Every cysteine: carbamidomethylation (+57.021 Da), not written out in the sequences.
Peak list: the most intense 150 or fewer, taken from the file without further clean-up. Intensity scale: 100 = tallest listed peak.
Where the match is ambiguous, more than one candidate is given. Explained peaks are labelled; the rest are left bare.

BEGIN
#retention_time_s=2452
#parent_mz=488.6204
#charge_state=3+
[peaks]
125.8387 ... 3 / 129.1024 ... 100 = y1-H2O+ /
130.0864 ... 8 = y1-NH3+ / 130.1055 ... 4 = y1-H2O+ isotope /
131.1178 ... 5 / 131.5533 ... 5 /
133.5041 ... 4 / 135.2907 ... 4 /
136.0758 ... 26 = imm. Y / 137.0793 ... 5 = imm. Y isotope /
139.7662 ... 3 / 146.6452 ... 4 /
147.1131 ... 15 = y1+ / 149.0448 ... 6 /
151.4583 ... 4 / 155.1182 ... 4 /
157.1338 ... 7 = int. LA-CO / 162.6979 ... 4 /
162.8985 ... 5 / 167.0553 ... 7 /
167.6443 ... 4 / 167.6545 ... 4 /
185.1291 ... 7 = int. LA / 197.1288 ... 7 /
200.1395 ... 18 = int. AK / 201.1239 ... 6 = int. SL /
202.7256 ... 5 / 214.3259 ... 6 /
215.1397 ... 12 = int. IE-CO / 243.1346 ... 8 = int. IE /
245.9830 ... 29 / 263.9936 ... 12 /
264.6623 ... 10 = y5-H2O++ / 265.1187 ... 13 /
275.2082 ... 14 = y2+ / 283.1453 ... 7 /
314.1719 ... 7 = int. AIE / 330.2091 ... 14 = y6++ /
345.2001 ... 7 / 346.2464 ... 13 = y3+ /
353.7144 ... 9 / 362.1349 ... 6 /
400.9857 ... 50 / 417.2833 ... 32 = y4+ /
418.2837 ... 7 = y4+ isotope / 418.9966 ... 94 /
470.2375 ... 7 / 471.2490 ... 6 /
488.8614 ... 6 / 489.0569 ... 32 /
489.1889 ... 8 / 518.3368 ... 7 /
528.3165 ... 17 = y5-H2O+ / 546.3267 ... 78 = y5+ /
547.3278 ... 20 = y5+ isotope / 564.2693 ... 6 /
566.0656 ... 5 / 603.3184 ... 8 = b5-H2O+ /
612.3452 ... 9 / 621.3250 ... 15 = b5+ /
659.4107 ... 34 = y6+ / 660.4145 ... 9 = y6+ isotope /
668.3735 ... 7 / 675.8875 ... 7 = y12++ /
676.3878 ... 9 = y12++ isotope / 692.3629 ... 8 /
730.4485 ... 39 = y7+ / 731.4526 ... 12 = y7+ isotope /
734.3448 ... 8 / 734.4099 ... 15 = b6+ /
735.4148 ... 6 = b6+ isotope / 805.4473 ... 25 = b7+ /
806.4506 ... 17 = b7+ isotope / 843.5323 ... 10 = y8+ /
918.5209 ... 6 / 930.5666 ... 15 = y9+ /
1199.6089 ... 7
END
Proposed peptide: LKEYSLAIEAAKK (secure, 98%)
Modifications: none; Calculated monoisotopic mass: 1462.8395 Da; Mass error: -0.1 ppm; Matched intensity: 60%; Bonds covered: 10 of 12; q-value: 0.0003; Source protein: Clathrin heavy chain (PBANKA_1434700, A0A509ARS1); Position in protein: 1541-1553; Precursor neutral mass: 1462.839 Da; Order not shown by the fragments: K2-Y4

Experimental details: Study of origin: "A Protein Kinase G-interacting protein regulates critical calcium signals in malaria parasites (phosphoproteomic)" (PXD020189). Species: Plasmodium berghei ANKA. Experimental condition: strain: ANKA. Cleavage enzyme: trypsin. Run on Orbitrap Fusion Lumos.